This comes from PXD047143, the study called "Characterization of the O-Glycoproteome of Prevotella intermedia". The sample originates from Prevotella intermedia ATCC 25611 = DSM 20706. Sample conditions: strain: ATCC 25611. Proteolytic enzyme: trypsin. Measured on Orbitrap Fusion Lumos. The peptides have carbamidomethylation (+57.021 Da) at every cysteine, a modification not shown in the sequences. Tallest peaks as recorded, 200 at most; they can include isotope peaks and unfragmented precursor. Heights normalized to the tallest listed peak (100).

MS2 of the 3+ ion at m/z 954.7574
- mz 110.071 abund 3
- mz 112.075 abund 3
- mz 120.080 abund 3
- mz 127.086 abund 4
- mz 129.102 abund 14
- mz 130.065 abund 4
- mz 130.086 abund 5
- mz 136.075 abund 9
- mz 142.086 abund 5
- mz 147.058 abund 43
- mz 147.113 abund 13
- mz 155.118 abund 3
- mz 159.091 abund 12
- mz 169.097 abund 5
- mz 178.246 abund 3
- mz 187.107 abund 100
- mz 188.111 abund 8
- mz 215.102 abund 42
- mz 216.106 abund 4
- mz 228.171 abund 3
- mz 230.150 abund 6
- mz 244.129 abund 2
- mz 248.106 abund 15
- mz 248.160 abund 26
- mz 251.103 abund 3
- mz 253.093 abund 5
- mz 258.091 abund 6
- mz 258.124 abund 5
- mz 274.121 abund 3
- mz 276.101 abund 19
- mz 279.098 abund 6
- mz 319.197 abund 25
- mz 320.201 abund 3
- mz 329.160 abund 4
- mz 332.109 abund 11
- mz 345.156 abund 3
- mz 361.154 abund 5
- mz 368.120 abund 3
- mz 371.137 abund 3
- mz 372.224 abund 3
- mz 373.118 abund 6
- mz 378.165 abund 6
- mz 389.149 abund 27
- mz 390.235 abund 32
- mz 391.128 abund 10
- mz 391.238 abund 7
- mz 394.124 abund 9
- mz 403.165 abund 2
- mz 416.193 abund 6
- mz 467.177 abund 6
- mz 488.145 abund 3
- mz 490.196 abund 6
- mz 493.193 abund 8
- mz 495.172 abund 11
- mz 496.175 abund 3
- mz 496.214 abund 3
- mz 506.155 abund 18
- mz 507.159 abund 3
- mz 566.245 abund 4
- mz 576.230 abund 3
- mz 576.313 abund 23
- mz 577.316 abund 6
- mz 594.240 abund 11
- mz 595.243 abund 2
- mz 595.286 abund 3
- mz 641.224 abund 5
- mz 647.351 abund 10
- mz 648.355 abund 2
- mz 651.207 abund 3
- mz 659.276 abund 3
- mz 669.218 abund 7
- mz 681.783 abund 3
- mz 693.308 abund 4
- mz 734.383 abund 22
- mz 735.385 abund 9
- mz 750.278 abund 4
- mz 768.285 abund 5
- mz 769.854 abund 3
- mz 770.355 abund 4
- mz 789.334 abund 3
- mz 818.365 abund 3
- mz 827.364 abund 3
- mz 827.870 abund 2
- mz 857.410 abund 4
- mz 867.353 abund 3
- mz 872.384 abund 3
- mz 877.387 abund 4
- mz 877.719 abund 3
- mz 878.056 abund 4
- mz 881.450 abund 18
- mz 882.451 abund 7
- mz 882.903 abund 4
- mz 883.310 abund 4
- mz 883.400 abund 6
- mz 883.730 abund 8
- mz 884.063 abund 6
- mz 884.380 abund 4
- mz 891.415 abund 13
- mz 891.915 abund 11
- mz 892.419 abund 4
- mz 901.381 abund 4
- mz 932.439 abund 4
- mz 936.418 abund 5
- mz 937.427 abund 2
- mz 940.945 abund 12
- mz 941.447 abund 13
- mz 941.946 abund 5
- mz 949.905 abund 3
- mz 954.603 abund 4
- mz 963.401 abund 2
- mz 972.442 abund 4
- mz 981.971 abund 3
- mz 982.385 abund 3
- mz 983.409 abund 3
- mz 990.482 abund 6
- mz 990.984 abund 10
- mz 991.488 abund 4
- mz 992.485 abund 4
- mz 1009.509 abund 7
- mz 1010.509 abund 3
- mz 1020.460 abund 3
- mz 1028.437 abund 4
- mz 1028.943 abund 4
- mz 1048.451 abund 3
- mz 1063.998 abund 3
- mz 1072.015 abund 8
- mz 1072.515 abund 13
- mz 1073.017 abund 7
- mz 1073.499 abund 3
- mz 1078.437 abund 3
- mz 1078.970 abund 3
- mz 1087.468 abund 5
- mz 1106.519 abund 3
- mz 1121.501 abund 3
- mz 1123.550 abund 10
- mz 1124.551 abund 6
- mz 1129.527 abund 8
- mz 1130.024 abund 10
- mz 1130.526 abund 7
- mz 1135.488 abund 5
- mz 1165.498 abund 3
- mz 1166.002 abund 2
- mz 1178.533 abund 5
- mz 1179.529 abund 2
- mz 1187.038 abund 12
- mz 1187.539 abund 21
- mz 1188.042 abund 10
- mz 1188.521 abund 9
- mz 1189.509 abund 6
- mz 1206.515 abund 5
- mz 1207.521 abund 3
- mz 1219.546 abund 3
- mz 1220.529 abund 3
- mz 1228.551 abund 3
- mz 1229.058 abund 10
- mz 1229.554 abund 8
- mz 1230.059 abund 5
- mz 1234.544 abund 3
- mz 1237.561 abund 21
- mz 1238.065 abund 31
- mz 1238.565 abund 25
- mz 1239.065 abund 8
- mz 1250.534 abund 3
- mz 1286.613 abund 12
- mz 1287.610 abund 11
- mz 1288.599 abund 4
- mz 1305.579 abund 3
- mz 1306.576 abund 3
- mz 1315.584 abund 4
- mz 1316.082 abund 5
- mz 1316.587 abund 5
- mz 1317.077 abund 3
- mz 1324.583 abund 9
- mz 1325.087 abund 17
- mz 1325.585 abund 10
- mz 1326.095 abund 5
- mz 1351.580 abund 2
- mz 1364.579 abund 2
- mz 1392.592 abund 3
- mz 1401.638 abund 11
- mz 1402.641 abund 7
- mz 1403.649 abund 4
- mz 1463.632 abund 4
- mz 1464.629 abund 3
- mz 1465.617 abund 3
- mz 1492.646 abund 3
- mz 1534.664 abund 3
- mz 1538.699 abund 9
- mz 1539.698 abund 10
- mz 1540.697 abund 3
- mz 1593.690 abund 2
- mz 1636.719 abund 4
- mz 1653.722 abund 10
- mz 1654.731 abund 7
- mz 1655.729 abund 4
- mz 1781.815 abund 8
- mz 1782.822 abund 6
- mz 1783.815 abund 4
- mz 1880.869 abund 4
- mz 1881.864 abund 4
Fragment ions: 110.071 (Imm-H), 120.080 (Imm-F), 129.102 (y1-H2O), 130.086 (y1-NH3), 136.075 (Imm-Y), 147.113 (y1), 159.091 (Imm-W), 187.107 (y4-NH3++), 228.171 (int. VK), 230.150 (y2-H2O), 244.129 (int. KD), 248.160 (y2), 251.103 (int. DY-CO), 253.093 (int. DH), 258.124 (int. AW), 279.098 (int. DY), 319.197 (y3), 320.201 (y3 iso1), 329.160 (int. AWA), 332.109 (int. TDD), 345.156 (int. SAW), 361.154 (a3), 368.120 (int. DHD), 371.137 (b3-H2O), 372.224 (y4-H2O), 378.165 (int. DYV), 389.149 (b3), 390.235 (y4), 391.238 (y4 iso1), 394.124 (int. DDY), 416.193 (int. SAWA), 490.196 (b4), 493.193 (int. DDYV), 495.172 (int. TDDY), 496.175 (int. TDDY iso1), 496.214 (int. KDHD), 576.313 (y5), 577.316 (y5 iso1), 647.351 (y6), 648.355 (y6 iso1), 734.383 (y7), 735.385 (y7 iso1), 769.854 (y13++), 770.355 (y13++ iso1), 818.365 (y14-H2O++), 827.364 (y14++), 827.870 (y14++ iso1), 881.450 (y8), 882.451 (y8 iso1), 882.903 (y15-NH3++), 883.310 (b7), 883.400 (y15-NH3++ iso1), 891.415 (y15++), 891.915 (y15++ iso1), 892.419 (y15++ iso2), 932.439 (y16-NH3++), 940.945 (y16++), 941.447 (y16++ iso1), 941.946 (y16++ iso2), 981.971 (y17-NH3++), 982.385 (b8), 990.482 (y17++), 990.984 (y17++ iso1), 991.488 (y17++ iso2), 992.485 (y9-NH3), 1009.509 (y9), 1010.509 (y9 iso1), 1072.015 (y18++), 1072.515 (y18++ iso1), 1073.017 (y18++ iso2), 1106.519 (y10-NH3), 1123.550 (y10), 1124.551 (y10 iso1), 1129.527 (y19++), 1130.024 (y19++ iso1), 1130.526 (y19++ iso2), 1178.533 (y20-NH3++), 1187.038 (y20++), 1187.539 (y20++ iso1), 1188.042 (y20++ iso2), 1228.551 (y21-H2O++), 1229.058 (y21-NH3++), 1229.554 (y21-NH3++ iso1), 1230.059 (y21-NH3++ iso2), 1237.561 (y21++), 1238.065 (y21++ iso1), 1238.565 (y21++ iso2), 1239.065 (y21++ iso3), 1286.613 (y11), 1287.610 (y11 iso1), 1401.638 (y12), 1402.641 (y12 iso1), 1403.649 (y12 iso2), 1538.699 (y13), 1539.698 (y13 iso1), 1540.697 (y13 iso2), 1653.722 (y14), 1654.731 (y14 iso1), 1655.729 (y14 iso2), 1781.815 (y15), 1782.822 (y15 iso1), 1783.815 (y15 iso2)
Potential peptides:
1. (+43.01)-DVMTDDYVVKDHDYNQFSAWAATK - 0.40
Neutral mass: 2861.250 Da